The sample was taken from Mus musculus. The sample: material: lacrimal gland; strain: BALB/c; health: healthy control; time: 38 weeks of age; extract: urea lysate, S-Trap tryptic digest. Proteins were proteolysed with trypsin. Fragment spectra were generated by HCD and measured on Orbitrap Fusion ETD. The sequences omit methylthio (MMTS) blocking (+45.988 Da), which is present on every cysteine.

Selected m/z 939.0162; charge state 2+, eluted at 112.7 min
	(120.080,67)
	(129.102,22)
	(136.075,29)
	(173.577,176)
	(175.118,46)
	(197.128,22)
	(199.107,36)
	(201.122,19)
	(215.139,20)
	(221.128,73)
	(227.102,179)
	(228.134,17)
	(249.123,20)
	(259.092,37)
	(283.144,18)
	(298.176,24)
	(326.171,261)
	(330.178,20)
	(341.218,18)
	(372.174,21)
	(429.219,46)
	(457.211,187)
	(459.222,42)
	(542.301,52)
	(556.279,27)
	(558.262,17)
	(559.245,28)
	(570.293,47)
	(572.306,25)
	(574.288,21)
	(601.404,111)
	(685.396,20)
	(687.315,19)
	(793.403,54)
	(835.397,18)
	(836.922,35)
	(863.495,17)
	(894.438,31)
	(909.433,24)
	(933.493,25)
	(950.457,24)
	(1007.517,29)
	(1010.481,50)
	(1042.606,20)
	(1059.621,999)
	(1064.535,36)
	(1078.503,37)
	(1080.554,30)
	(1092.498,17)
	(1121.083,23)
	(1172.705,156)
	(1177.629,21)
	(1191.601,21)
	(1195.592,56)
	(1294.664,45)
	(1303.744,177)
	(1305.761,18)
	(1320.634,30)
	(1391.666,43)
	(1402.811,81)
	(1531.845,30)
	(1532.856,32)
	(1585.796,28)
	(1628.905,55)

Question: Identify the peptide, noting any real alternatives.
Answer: TFPEVMIPVFDILLSR
Match confidence: 99%
Other contenders: none found

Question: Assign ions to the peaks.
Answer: 175.118 -> y1, 601.404 -> y5, 863.495 -> y7, 1059.621 -> y9, 1172.705 -> y10, 1303.744 -> y11, 1402.811 -> y12, 1531.845 -> y13, 1628.905 -> y14, 249.123 -> b2, 574.288 -> b5, 457.211 -> b4-H2O, 556.279 -> b5-H2O, 687.315 -> b6-H2O, 221.128 -> a2, 197.128 -> internal-PV, 199.107 -> internal-PE-CO, 201.122 -> internal-LS, 227.102 -> internal-PE, 326.171 -> internal-PEV, 459.222 -> internal-PVFD, 570.293 -> internal-PEVMI, 572.306 -> internal-PVFDI, 685.396 -> internal-PVFDIL, 120.080 -> immonium F, 1532.856 -> y13 M+1

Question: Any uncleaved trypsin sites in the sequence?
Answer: None present.

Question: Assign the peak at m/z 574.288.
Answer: m/z 574.288 is identified as b5, representing the first 5 residues (TFPEV), charge 1+.